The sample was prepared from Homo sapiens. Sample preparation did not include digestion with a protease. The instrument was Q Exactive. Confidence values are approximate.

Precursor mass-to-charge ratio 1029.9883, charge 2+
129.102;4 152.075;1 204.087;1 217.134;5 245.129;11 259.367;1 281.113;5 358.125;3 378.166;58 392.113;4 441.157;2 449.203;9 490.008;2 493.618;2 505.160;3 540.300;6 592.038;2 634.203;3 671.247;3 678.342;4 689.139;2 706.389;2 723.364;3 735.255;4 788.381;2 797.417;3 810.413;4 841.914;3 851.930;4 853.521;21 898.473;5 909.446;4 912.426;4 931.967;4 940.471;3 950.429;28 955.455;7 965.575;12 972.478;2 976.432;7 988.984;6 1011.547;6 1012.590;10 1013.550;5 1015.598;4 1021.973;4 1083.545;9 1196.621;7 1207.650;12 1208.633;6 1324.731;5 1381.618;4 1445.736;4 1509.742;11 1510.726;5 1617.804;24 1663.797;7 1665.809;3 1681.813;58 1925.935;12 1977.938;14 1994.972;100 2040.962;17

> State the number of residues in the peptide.
The peptide is 17 residues long.

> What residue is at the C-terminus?
Aspartate, symbol D.

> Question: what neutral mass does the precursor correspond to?
Neutral mass: 2057.962 Da; formula: (m/z − 1.00728) × 2.

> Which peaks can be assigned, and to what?
281.113 (y2 +FD); 378.166 (y3 +P); 449.203 (y4 +A); 678.342 (y6 +KT); 955.455 (y8 +NY); 1083.545 (y9 +K); 1196.621 (y10 +I); 1324.731 (y11 +K); 358.125 (b3 +[Acetyl]-AED); 505.160 (b4 +M[Oxidation]); 634.203 (b5 +E); 735.255 (b6 +T); 976.432 (b8 +KI); 1509.742 (b12); 1681.813 (b14 +TA); 1925.935 (b16 +PF); 912.426 (b8-CH4SO); 1445.736 (b12-CH4SO); 1617.804 (b14-CH4SO); 1663.797 (b14-H2O); 392.113 (internal-EDM[Oxidation])

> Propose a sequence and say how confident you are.
[Acetyl]-AEDM[Oxidation]ETKIKNYKTAPFD
Confidence in the match: very strong, 99%
Other possibilities: none found

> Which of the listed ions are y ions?
y2, y3, y4, y6, y8, y9, y10 and y11.

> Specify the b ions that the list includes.
b3, b4, b5, b6, b8, b12, b14 and b16.

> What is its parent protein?
Cytochrome c oxidase subunit 6B1 (COX6B1, P14854), residues 2 to 18.

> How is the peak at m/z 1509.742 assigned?
Ion: b12. m/z: 1509.742. Corresponds to the first 12 residues (AEDMETKIKNYK), charge 1+.